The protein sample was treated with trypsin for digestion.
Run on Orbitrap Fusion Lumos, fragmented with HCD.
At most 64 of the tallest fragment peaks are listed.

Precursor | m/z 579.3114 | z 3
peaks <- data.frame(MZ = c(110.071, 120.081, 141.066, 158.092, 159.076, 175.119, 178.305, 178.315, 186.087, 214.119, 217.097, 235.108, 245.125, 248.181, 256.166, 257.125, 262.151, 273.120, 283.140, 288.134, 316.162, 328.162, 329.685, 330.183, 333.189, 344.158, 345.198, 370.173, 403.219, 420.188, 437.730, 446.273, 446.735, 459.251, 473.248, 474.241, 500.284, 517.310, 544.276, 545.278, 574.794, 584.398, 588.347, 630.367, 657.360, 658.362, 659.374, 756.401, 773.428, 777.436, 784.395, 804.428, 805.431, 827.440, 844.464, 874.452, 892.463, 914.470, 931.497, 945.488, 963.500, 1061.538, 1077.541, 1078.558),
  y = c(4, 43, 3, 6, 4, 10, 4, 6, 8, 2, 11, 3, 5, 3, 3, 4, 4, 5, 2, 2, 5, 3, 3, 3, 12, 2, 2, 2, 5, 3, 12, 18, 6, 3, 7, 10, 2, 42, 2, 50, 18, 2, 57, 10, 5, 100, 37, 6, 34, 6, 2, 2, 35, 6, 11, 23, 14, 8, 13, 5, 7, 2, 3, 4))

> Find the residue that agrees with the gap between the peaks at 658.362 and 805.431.
The peaks are 147.069 apart, matching phenylalanine (F) with residue mass 147.068.

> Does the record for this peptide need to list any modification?
Yes: a TMT 6/10/11-plex tag on the N-terminus.

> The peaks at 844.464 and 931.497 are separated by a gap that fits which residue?
That is a gap of 87.033, so it matches serine (S) (residue mass 87.032).

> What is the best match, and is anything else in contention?
1. (tmt)-DEALFSANAAALASR, high, 99%

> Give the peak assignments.
y1 +R 175.119; y2 +S 262.151; y3 +A 333.189; y4 +L 446.273; y5 +A 517.310; y6 +A 588.347; y8 +NA 773.428; y9 +A 844.464; y10 +S 931.497; y11 +F 1078.558; b1 +(tmt)-D 345.198; b2 +E 474.241; b3 +A 545.278; b4 +L 658.362; b5 +F 805.431; b6 +S 892.463; b7 +A 963.500; b8 +N 1077.541; y1-NH3 158.092; y2-NH3 245.125; y3-NH3 316.162; y5-NH3 500.284; y8-NH3 756.401; y9-NH3 827.440; y10-NH3 914.470; y11-NH3 1061.538; b6-H2O 874.452; b7-H2O 945.488; a4 630.367; a5 777.436; internal-SA-H2O 141.066; internal-SA 159.076; internal-AN 186.087; internal-AAA 214.119; internal-FS-H2O 217.097; internal-FS 235.108; internal-AAL 256.166; internal-ANA 257.125; internal-SAN 273.120; internal-ANAA 328.162; internal-SANA 344.158; internal-FSAN 420.188; F immonium 120.081

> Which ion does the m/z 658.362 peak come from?
m/z 658.362 is labelled b4, which refers to the first 4 residues (DEAL), charge 1+.

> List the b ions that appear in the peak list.
b1, b2, b3, b4, b5, b6, b7 and b8.

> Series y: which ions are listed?
y1, y2, y3, y4, y5, y6, y8, y9, y10 and y11.

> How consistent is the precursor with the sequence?
The calculated m/z comes out at 579.3107, for an error of +1.2 ppm.